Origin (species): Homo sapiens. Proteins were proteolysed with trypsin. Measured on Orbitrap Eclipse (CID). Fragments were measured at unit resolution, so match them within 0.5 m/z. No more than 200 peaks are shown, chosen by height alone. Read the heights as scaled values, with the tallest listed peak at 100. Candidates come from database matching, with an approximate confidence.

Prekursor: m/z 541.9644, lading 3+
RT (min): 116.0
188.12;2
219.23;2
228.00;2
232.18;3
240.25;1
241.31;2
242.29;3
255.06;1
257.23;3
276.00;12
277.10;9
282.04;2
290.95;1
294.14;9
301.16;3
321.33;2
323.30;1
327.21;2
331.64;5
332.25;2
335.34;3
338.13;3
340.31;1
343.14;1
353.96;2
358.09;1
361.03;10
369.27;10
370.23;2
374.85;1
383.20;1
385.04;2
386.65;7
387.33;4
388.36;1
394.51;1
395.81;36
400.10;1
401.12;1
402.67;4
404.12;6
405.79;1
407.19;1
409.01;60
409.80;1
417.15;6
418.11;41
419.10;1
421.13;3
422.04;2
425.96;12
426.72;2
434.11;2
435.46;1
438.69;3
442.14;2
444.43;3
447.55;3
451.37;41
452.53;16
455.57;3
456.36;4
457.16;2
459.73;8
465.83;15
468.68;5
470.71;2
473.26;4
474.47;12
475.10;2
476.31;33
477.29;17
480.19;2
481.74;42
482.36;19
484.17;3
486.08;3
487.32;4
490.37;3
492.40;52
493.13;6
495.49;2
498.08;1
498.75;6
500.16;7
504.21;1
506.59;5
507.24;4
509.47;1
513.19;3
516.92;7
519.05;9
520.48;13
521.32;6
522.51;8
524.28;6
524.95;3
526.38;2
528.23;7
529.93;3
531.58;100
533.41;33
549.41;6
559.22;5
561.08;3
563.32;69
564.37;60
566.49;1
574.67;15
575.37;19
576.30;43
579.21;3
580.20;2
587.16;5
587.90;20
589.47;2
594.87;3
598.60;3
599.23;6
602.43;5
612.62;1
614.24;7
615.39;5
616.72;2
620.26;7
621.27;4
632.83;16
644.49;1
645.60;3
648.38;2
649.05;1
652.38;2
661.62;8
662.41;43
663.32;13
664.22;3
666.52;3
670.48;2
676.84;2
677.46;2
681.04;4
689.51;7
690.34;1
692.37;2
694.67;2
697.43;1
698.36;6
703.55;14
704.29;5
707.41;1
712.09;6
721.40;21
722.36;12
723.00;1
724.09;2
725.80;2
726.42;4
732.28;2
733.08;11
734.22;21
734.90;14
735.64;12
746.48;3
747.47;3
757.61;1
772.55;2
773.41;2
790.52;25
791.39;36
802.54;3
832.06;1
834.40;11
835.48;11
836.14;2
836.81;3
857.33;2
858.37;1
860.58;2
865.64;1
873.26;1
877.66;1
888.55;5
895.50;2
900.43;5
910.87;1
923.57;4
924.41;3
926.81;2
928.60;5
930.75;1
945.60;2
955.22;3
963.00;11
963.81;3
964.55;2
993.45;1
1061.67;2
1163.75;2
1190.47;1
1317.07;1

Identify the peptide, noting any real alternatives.
[+304.2071]-EWTLQVSPFGR (confidence 0.99)

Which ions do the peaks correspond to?
232.18 y2, 395.81 y7++, 476.31 y4, 481.74 b5++, 522.51 b6-H2O++, 531.58 b6++, 563.32 y5, 574.67 b7++, 662.41 y6, 663.32 y6 isotope, 721.40 b3, 722.36 b3 isotope, 790.52 y7, 834.40 b4

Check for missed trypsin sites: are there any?
The peptide contains none.

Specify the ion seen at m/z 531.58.
m/z 531.58, ion b6++, the first 6 residues (EWTLQV), charge 2+.